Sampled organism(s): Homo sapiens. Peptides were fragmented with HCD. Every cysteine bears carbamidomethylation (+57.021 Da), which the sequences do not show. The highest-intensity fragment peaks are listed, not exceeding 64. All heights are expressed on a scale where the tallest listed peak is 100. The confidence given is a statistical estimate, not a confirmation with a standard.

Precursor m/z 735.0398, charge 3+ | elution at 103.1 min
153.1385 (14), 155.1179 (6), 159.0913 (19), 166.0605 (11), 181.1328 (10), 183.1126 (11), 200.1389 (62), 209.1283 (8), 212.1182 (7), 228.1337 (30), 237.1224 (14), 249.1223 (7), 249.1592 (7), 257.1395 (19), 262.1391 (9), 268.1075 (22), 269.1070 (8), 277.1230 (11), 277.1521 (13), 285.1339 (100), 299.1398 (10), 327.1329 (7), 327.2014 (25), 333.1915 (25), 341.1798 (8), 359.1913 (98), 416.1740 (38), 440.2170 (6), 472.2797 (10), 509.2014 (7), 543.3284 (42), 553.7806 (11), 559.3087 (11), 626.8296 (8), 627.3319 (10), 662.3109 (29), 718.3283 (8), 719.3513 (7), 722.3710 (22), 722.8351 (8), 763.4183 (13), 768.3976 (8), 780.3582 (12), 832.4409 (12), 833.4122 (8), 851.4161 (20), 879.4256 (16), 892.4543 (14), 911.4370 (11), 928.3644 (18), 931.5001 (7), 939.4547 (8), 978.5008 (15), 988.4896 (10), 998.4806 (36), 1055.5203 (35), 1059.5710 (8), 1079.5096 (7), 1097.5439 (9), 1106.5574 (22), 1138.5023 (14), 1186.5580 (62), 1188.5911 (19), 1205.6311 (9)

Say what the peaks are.
262.1391: y_2 +DK
359.1913: y_3 +P
472.2797: y_4 +I
559.3087: y_5 +S
722.3710: y_6 +Y
851.4161: y_7 +E
998.4806: y_8 +F
1097.5439: y_9 +V
988.4896: y_17++
228.1337: b_2 +NL
327.2014: b_3 +V
978.5008: b_9
1106.5574: b_10 +Q
553.7806: b_10++
1205.6311: b_11 +V
341.1798: y_3-H2O
833.4122: b_8-NH3
1188.5911: b_11-NH3
200.1389: a_2

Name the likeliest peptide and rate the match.
NLVIAHSDQQVFEYSIPDK (0.99)

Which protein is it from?
U3 small nucleolar RNA-associated protein 4 homolog (UTP4, Q969X6), residues 540 to 558.

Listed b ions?
b2, b3, b9, b10 and b11.

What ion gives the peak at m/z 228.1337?
m/z 228.1337: b_2, the first 2 residues (NL), charge 1+.

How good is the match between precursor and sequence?
We calculate m/z 735.0392, so the error is +0.8 ppm.